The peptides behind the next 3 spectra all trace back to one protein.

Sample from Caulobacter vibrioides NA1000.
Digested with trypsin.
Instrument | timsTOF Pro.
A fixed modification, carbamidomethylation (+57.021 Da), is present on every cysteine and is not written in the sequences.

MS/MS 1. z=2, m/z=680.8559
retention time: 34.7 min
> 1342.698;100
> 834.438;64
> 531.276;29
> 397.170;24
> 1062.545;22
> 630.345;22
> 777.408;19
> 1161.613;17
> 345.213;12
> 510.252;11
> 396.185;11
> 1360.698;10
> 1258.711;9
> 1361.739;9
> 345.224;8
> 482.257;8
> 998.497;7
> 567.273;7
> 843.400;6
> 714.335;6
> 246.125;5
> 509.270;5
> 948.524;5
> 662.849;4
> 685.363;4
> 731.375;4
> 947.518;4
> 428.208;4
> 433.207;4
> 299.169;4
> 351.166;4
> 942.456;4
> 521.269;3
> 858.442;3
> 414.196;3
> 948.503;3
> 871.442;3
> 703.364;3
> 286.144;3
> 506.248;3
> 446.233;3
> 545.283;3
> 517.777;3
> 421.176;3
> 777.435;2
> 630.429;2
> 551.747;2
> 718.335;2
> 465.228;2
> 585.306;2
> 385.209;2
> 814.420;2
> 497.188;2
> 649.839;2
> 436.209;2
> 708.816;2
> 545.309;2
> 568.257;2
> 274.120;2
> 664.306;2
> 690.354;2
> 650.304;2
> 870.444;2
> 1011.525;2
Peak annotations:
834.438: y8
531.276: y5
397.170: b4-NH3
1062.545: y10
630.345: y6
777.408: y7
1161.613: y11
345.213: y3
510.252: b5-NH3
396.185: b4-H2O
998.497: b10-H2O
567.273: b6-NH3
509.270: b5-H2O
948.524: y9 isotope
731.375: b7
947.518: y9
433.207: int DLGF
299.169: b3
414.196: b4
385.209: int VDLG
Interpretation: QAVDLGFVGEPTK
Chance of being right: 99%

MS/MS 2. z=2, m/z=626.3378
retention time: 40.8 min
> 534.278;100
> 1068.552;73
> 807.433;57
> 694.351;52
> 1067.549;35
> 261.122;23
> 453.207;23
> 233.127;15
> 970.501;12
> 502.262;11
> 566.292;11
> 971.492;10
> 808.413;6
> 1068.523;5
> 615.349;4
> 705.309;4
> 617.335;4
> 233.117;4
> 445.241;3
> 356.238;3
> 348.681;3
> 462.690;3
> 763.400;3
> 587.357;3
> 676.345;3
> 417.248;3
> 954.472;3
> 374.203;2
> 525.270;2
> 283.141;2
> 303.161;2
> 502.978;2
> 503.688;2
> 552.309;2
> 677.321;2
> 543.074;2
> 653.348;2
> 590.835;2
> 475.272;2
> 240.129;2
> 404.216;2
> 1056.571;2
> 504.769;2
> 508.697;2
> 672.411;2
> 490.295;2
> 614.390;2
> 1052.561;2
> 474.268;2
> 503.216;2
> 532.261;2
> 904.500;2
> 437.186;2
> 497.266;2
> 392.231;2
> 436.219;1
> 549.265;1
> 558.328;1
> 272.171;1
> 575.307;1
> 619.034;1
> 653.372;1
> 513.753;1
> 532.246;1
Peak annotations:
534.278: y8++
807.433: y6
694.351: y5
1067.549: y8
261.122: int PY
453.207: y3
233.127: int PY-CO
970.501: y7
502.262: int PYIQ
566.292: y4
615.349: int PYIQI
617.335: precursor-H2O++
445.241: b4
676.345: y5-H2O
417.248: a4
525.270: y8-H2O++
677.321: y5-NH3
404.216: y6++
549.265: y4-NH3
558.328: b5
Interpretation: ALPYIQIYDR
Chance of being right: 99%

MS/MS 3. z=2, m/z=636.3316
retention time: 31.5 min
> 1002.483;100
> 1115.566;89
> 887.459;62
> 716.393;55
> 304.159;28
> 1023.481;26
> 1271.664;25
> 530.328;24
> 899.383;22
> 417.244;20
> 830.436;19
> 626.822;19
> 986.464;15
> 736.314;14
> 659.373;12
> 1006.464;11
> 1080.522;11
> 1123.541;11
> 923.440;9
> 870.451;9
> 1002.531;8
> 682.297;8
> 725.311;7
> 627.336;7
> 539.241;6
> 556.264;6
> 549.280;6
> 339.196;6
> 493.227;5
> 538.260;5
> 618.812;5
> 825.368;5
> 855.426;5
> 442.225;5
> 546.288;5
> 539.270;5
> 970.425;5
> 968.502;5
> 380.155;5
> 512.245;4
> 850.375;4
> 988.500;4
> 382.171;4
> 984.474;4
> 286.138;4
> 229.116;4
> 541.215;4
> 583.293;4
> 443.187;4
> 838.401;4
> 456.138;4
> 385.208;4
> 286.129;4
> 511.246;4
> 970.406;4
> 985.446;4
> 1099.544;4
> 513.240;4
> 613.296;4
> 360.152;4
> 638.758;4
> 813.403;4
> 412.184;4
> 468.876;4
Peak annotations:
1002.483: y9
1115.566: y10
887.459: y8
716.393: y6
304.159: y2
1271.664: precursor
530.328: y4
417.244: y3
830.436: y7
659.373: y5
725.311: b8-NH3
627.336: precursor-H2O++
539.241: b6-NH3
556.264: b6
549.280: y10-H2O++
493.227: y9-NH3++
538.260: b6-H2O
855.426: b9
442.225: b5
968.502: b10
984.474: y9-H2O
286.138: int LDG
229.116: int LD
838.401: b9-NH3
385.208: b4
985.446: y9-NH3
613.296: b7
813.403: y7-NH3
Interpretation: GVLDGNGELIRE
Chance of being right: 99%

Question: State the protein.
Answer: Acetylglutamate kinase (argB, B8GYF5).

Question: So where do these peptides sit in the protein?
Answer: ALPYIQIYDR (19-28), QAVDLGFVGEPTK (157-169), GVLDGNGELIRE (229-240).

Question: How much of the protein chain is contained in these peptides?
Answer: Of 304 residues, they cover 35 (12%).